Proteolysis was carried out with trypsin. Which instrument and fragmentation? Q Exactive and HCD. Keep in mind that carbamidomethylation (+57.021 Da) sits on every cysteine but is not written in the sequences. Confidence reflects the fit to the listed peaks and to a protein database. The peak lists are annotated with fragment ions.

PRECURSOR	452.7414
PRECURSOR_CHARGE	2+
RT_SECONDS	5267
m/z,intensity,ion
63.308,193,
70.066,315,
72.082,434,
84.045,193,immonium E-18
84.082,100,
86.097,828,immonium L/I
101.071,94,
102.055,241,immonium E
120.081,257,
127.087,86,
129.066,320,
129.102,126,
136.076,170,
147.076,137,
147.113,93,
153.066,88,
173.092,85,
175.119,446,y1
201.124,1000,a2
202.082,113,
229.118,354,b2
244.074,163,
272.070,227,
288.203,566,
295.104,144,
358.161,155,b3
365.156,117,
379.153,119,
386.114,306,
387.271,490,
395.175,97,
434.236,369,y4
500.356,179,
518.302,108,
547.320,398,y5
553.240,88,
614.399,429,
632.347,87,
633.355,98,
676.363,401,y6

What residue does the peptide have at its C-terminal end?
It is arginine (R).

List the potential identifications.
DLEISTAR (98%)

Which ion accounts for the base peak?
It is a2 at m/z 201.124: the first 2 residues (DL), charge 1+, minus CO.